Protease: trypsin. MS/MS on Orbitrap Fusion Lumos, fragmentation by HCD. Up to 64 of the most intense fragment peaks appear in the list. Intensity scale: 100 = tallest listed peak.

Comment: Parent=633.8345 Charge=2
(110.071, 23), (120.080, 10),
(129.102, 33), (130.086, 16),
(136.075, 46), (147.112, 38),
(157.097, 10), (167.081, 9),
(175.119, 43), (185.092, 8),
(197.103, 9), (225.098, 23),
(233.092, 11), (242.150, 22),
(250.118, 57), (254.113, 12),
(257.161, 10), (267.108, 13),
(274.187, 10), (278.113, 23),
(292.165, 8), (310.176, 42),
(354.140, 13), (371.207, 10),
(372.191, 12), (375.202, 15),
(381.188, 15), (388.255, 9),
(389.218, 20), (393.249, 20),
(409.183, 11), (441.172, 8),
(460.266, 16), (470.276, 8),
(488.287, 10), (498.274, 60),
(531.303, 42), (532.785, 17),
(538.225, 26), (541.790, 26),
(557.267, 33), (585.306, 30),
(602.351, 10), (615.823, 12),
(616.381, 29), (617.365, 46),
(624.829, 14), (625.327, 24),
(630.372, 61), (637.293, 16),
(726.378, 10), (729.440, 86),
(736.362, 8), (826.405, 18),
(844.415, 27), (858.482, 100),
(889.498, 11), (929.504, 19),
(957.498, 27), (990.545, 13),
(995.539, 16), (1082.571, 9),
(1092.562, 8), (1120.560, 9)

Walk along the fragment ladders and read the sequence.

Given a precursor m/z of 633.8345 and a charge of 2+, the neutral mass equals 1265.654 Da.

y ladder, read from the C-terminal end, beginning with water plus a proton (19.018):
y1 175.119: +156.101 = R
y2 274.187: +99.068 = V
y3 460.266: +186.079 = W
y4 531.303: +71.037 = A
y5 630.372: +99.069 = V
y6 729.440: +99.068 = V
y7 858.482: +129.042 = E
y8 995.539: +137.057 = H
y9 1082.571: +87.032 = S
MH+ exceeds the last y ion by 184.09, corresponding to a mass that would fit P + S

From a start of one proton (1.007), the b ions read from the N-terminal end:
b2 185.092: +184.085 = a mass that would fit P + S
b4 409.183: +224.091 = a mass that would fit H + S
b5 538.225: +129.042 = E
b6 637.293: +99.068 = V
b7 736.362: +99.069 = V

Result: {184.085}SHEVVAWVR, incomplete where a mass is shown.

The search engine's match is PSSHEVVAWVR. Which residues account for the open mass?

184.085 = PS (calculated 184.085)
The whole peptide comes to 1265.652 Da, against 1265.654 measured.

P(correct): 0.99
Identified fragments:
* 110.071 = immonium H
* 157.097 = a2
* 167.081 = b2-H2O
* 175.119 = y1
* 185.092 = b2
* 197.103 = int SH-CO
* 225.098 = int SH
* 254.113 = b3-H2O
* 257.161 = y2-NH3
* 267.108 = int HE
* 274.187 = y2
* 354.140 = int SHE
* 381.188 = a4
* 409.183 = b4
* 441.172 = int SSHE
* 460.266 = y3
* 498.274 = y8²⁺
* 531.303 = y4
* 532.785 = y9-H2O²⁺
* 538.225 = b5
* 541.790 = y9²⁺
* 585.306 = y10²⁺
* 624.829 = prec-H2O²⁺
* 630.372 = y5
* 637.293 = b6
* 729.440 = y6
* 736.362 = b7
* 858.482 = y7
* 995.539 = y8
* 1082.571 = y9